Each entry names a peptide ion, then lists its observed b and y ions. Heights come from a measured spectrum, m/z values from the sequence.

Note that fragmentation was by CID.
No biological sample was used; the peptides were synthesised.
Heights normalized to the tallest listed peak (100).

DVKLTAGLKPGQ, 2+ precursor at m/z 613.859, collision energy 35
204.098, 3% "y2"
215.103, 1% "b2"
301.151, 37% "y3"
343.198, 13% "b3"
429.246, 29% "y4"
442.764, 2% "y9++"
456.282, 43% "b4"
506.811, 80% "y10++"
512.313, 1% "b10++"
540.824, 4% "b11++"
542.330, 9% "y5"
556.345, 84% "y11++"
557.329, 18% "b5"
599.351, 47% "y6"
628.366, 14% "b6"
670.388, 44% "y7"
685.388, 4% "b7"
771.436, 100% "y8"
798.472, 23% "b8"
884.520, 60% "y9"
926.567, 52% "b9"
1012.615, 4% "y10"
1080.641, 3% "b11"

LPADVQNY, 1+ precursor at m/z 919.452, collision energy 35
282.181, 4% "b3"
296.124, 3% "y2"
397.208, 26% "b4"
424.183, 13% "y3"
496.277, 63% "b5"
523.251, 7% "y4"
624.335, 84% "b6"
638.278, 3% "y5"
709.315, 6% "y6"
738.378, 100% "b7"
806.368, 37% "y7"

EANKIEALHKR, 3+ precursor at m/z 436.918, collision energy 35
175.119, 25% "y1"
220.640, 25% "y3++"
303.214, 12% "y2"
312.701, 100% "y5++"
554.833, 12% "y9++"
567.817, 25% "b10++"

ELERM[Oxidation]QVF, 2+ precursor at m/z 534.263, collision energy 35
166.086, 12% "y1"
243.134, 2% "b2"
265.155, 5% "y2"
338.160, 7% "b5++"
393.213, 17% "y3"
402.189, 5% "b6++"
413.200, 1% "y6++"
451.724, 100% "b7++"
469.742, 3% "y7++"
528.278, 4% "b4"
675.313, 2% "b5"
696.350, 4% "y5"
803.372, 7% "b6"
825.392, 5% "y6"
902.440, 14% "b7"

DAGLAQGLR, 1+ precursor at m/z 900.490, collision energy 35
345.224, 1% "y3"
357.177, 2% "b4"
428.214, 1% "b5"
544.320, 1% "y5"
613.294, 1% "b7"
657.404, 2% "y6"
714.426, 3% "y7"
785.463, 100% "y8"

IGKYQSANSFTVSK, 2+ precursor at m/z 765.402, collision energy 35
234.145, 8% "y2"
299.208, 11% "b3"
333.213, 7% "y3"
427.224, 2% "y8++"
434.261, 19% "y4"
462.271, 49% "b4"
581.329, 13% "y5"
590.330, 30% "b5"
599.299, 2% "b11++"
616.301, 2% "y11++"
648.833, 1% "b12++"
668.361, 17% "y6"
677.362, 15% "b6"
680.349, 93% "y12++"
692.349, 7% "b13++"
708.859, 67% "y13++"
748.399, 15% "b7"
782.404, 26% "y7"
853.441, 40% "y8"
862.442, 10% "b8"
940.473, 100% "y9"
949.474, 5% "b9"
1068.532, 69% "y10"
1096.542, 11% "b10"
1197.590, 11% "b11"
1231.595, 90% "y11"
1296.658, 28% "b12"
1383.690, 6% "b13"

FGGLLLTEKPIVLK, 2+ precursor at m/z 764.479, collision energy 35
260.197, 6% "y2"
262.119, 10% "b3"
359.265, 5% "y3"
375.203, 10% "b4"
413.773, 1% "y7++"
464.297, 1% "y8++"
472.349, 2% "y4"
488.287, 24% "b5"
520.839, 5% "y9++"
528.808, 2% "b10++"
569.402, 28% "y5"
577.381, 13% "y10++"
601.371, 18% "b6"
633.923, 5% "y11++"
634.884, 2% "b12++"
662.434, 11% "y12++"
690.945, 18% "y13++"
697.497, 31% "y6"
702.419, 4% "b7"
826.540, 29% "y7"
831.461, 8% "b8"
927.587, 100% "y8"
959.556, 8% "b9"
1040.671, 78% "y9"
1153.755, 28% "y10"
1169.693, 8% "b11"
1268.761, 21% "b12"
1381.845, 18% "b13"

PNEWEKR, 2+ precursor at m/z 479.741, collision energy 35
175.119, 32% "y1"
212.103, 26% "b2"
303.214, 100% "y2"
309.672, 4% "y4++"
341.146, 36% "b3"
374.193, 8% "y5++"
392.685, 6% "b6++"
431.214, 58% "y6++"
432.257, 25% "y3"
527.225, 11% "b4"
618.336, 55% "y4"
656.267, 62% "b5"
747.378, 64% "y5"
784.362, 19% "b6"
861.421, 32% "y6"

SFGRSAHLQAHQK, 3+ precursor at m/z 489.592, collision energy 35
147.113, 5% "y1"
235.108, 6% "b2"
242.137, 5% "y4++"
268.135, 6% "b5++"
275.171, 9% "y2"
292.129, 3% "b3"
303.653, 6% "b6++"
306.167, 5% "y5++"
362.709, 26% "y6++"
372.183, 55% "b7++"
412.230, 15% "y3"
428.725, 31% "b8++"
431.238, 14% "y7++"
448.230, 12% "b4"
466.757, 14% "y8++"
483.267, 100% "y4"
492.754, 6% "b9++"
510.273, 3% "y9++"
528.273, 20% "b10++"
535.262, 8% "b5"
588.323, 11% "y10++"
596.802, 78% "b11++"
606.299, 15% "b6"
611.326, 28% "y5"
616.834, 48% "y11++"
660.831, 91% "b12++"
690.368, 8% "y12++"
724.410, 23% "y6"
743.358, 32% "b7"
856.442, 8% "b8"
984.501, 3% "b9"
1055.538, 11% "b10"

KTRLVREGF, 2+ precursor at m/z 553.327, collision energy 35
166.086, 7% "y1"
223.108, 7% "y2"
352.150, 4% "y3"
360.706, 7% "y6++"
377.756, 36% "b6++"
386.251, 29% "b3"
438.756, 32% "y7++"
442.277, 57% "b7++"
470.788, 100% "b8++"
489.280, 32% "y8++"
499.335, 11% "b4"
508.251, 25% "y4"
598.404, 11% "b5"
607.320, 14% "y5"
720.404, 50% "y6"
876.505, 4% "y7"